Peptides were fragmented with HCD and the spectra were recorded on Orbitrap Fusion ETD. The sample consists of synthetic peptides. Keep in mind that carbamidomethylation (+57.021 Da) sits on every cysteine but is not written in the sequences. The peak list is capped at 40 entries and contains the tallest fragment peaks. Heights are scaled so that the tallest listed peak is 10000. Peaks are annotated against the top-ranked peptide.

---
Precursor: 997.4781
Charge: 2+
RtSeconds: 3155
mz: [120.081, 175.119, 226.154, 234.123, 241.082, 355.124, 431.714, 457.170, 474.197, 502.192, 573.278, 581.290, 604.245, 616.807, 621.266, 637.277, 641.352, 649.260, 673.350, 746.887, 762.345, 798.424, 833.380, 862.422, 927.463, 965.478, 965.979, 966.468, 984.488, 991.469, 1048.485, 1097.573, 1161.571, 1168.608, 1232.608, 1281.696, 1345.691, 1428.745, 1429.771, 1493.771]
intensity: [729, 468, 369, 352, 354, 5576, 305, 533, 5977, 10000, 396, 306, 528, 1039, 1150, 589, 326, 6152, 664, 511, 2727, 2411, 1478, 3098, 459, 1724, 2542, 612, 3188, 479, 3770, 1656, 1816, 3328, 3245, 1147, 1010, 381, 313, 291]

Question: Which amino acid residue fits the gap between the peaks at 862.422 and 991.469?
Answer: That is a gap of 129.047, so it matches glutamate (E) (residue mass 129.043).

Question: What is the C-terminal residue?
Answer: R, arginine.

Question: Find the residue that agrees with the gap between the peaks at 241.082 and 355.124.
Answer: Here the gap is 114.042, a match for asparagine (N) with its residue mass of 114.043.

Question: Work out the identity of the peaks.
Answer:
  175.12 y1
  637.28 y4
  862.42 y6
  991.47 y7
  1048.49 y8
  1161.57 y9
  581.29 y9^2
  1232.61 y10
  616.81 y10^2
  1345.69 y11
  673.35 y11^2
  746.89 y12^2
  241.08 b2
  355.12 b3
  502.19 b4
  649.26 b5
  762.35 b6
  833.38 b7
  573.28 y4-CH4SO
  798.42 y6-CH4SO
  927.46 y7-CH4SO
  984.49 y8-CH4SO
  1097.57 y9-CH4SO
  1168.61 y10-CH4SO
  1281.70 y11-CH4SO
  641.35 y11-CH4SO^2
  1428.75 y12-CH4SO
  474.20 a4
  621.27 a5
  965.48 prec-CH4SO^2
  226.15 internal PK
  120.08 F immonium
  965.98 prec-CH4SO^2 M+1
  966.47 prec-CH4SO^2 M+2
  1429.77 y12-CH4SO M+1

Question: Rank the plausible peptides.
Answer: (-17.03)-QENFFIALGEPKWM(+15.99)ER
Confidence: very high, 98%

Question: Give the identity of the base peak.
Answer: The ion b4 accounts for m/z 502.192: the first 4 residues (QENF), charge 1+.

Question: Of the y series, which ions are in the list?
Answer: y1, y4, y6, y7, y8, y9, y10, y11 and y12.

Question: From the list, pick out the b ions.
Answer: b2, b3, b4, b5, b6 and b7.